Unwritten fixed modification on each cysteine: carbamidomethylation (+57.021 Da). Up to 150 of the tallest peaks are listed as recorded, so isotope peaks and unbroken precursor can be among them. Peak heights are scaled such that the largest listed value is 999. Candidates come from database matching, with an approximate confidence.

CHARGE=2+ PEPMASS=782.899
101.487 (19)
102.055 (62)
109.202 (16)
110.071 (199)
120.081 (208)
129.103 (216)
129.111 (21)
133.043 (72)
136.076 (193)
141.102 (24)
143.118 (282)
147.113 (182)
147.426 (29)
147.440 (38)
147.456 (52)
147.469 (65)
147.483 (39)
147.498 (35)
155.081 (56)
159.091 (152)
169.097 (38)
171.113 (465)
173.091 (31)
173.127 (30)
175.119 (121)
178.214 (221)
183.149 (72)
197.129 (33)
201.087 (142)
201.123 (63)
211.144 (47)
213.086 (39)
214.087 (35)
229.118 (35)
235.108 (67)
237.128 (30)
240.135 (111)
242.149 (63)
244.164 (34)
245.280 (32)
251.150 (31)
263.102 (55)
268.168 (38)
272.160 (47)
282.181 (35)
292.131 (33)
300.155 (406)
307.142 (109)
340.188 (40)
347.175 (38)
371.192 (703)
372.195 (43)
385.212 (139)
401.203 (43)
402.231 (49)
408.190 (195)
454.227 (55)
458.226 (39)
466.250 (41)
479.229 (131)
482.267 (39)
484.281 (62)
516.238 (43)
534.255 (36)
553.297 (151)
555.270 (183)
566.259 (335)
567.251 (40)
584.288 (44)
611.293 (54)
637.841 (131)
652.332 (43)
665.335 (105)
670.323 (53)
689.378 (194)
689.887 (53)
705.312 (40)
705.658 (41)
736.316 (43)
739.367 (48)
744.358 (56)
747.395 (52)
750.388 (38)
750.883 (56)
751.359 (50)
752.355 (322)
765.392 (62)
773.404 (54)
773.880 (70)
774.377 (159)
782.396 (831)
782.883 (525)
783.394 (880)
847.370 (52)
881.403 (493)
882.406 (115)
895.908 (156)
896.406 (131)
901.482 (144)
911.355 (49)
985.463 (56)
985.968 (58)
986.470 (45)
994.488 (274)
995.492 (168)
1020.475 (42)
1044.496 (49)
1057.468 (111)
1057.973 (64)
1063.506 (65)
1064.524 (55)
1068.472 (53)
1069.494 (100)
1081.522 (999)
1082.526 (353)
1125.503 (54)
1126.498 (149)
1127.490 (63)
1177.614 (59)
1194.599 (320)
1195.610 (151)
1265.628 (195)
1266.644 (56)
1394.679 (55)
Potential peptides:
1. AVEAISLESVSATCK - 99%
Formula: C65H113N17O25S
Calculated mass: 1563.7814 Da
Cleavages seen: 13 of 14
Neutral mass: 1563.783 Da
Specificity: one end was not made by the enzyme
Fragment matches: 102.06 E immonium, 129.10 y1-H2O, 133.04 C(cam) immonium, 143.12 a2, 147.11 y1, 155.08 int(AT-H2O), 171.11 b2, 173.09 int(AT), 173.13 int(IS-CO), 201.09 int(EA), 201.12 int(IS), 229.12 int(VE), 272.16 a3, 300.16 b3, 307.14 y2, 371.19 b4, 372.20 b4 isotope, 401.20 int(EAIS), 408.19 y3, 479.23 y4, 484.28 b5, 553.30 b6-H2O, 566.26 y5, 665.34 y6, 752.36 y7, 773.88 precursor-H2O++, 774.38 precursor-NH3++, 881.40 y8, 882.41 y8 isotope, 994.49 y9, 995.49 y9 isotope, 1063.51 y10-H2O, 1064.52 y10-H2O isotope, 1081.52 y10, 1082.53 y10 isotope, 1194.60 y11, 1195.61 y11 isotope, 1265.63 y12, 1266.64 y12 isotope, 1394.68 y13

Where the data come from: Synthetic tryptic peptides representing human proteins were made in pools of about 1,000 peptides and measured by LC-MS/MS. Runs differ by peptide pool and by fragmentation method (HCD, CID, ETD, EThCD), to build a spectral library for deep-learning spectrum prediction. Experimental condition: run type: standard; material: synthetic tryptic peptide pool. Recorded with HCD fragmentation (instrument: Orbitrap Fusion ETD). The sample consists of synthetic peptides.